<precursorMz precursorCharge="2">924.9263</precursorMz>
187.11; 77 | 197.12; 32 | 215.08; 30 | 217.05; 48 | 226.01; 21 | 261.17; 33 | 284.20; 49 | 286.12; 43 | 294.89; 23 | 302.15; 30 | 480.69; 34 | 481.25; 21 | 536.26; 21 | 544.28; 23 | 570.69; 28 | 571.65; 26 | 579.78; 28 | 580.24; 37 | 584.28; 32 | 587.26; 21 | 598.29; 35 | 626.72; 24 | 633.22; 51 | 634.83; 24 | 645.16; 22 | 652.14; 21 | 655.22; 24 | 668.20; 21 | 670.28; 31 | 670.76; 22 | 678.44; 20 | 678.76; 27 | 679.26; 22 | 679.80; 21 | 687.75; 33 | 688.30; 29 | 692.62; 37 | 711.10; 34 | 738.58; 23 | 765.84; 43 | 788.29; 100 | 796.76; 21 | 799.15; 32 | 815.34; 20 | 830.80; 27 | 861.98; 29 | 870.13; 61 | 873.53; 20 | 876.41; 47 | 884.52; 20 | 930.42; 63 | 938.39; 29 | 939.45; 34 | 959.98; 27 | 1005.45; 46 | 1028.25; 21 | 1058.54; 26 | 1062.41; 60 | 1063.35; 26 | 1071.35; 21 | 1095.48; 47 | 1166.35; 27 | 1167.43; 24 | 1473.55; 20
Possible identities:
1) DTSNNTKDEGPQSITIE (prob. 99%)
Modifications: none
Calculated mass: 1847.8385 Da
Precursor mass error: -0.2 ppm
Bonds covered: 8 of 16
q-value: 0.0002
From protein: Uncharacterized protein (Tery_2238, Q112V7)
Location: 57-73
Taxon: Trichodesmium erythraeum
Precursor neutral mass: 1847.838 Da
Assigned peaks: 261.17 -> y2 +IE | 217.05 -> b2 +DT | 633.22 -> b6 | 876.41 -> b8 +KD | 1005.45 -> b9 +E | 1062.41 -> b10 +G | 580.24 -> b11++ +P | 687.75 -> b13++ +QS | 544.28 -> y5-H2O | 286.12 -> b3-H2O | 1063.35 -> b10 isotope

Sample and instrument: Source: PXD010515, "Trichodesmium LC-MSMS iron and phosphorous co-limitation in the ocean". The biological source of the sample is Trichodesmium erythraeum IMS101. Recorded for this sample: strain: IMS101. Protease: trypsin. Acquisition instrument: Orbitrap Fusion. MS2 resolution: low (0.5 m/z tolerance).